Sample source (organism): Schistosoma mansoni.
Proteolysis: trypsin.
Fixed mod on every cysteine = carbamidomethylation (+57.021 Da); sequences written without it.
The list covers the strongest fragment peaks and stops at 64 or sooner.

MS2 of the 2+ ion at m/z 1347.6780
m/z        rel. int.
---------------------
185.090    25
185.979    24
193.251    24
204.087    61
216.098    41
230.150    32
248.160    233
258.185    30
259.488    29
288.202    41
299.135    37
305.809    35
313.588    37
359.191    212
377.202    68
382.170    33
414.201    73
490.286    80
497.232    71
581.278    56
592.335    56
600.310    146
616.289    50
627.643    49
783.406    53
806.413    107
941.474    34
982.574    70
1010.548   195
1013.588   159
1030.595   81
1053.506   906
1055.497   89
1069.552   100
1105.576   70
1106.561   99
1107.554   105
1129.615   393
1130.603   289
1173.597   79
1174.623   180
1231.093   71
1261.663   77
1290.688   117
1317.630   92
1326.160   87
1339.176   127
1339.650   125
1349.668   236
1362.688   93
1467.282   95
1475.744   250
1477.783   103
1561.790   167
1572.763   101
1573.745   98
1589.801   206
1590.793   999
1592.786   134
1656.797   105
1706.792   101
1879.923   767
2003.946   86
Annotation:
  248.16 y2 +TK
  377.20 y3 +E
  490.29 y4 +I
  806.41 y7 +NTT
  1105.58 y10 +PTT
  600.31 b5
  1010.55 b9
  1475.74 b13
  1589.80 b14 +N
  230.15 y2-H2O
  359.19 y3-H2O
  941.47 y17-NH3 2+
  1572.76 b14-NH3
  1561.79 a14
  1339.18 precursor-NH3 2+
  616.29 int(PTTNTT)
Peptide: EQSVRPVTIYSTNNPTTNTTIETK
Probability correct: 90%
Alternatives: -
Precursor error: -3.5 ppm
Explained intensity: 24%
Bond coverage: 8 of 23
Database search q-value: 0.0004
Residues the ladder does not order: E1-R5, P6-I9, Y10-N13, P15-T17, N18-T20, T23-K24